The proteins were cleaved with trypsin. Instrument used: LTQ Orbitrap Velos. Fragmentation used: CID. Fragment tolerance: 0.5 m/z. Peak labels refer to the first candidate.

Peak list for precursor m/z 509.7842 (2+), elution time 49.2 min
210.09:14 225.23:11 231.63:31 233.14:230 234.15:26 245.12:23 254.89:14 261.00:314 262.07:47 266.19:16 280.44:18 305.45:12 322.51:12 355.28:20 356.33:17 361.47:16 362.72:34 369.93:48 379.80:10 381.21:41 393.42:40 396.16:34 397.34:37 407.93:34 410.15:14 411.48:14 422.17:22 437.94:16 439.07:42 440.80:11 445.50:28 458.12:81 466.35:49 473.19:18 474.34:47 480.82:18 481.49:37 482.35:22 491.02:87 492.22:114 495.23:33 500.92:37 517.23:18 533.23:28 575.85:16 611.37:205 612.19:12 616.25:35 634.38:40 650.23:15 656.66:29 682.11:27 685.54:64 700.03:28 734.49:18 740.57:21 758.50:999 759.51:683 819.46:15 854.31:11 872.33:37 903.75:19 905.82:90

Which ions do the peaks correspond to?
611.37 [y5], 758.50 [y6], 261.00 [b2], 495.23 [b4], 872.33 [b7], 233.14 [a2], 500.92 [precursor-H2O^2+], 612.19 [y5 isotope]

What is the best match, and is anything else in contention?
* LFFSYLTK | 99%

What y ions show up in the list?
y5 and y6.

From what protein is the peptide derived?
Endoglucanase cel12B like protein (HYQ45_011472, A0A8I3ALD3), residues 190 to 197 (not unique: other genes encoding it, 2).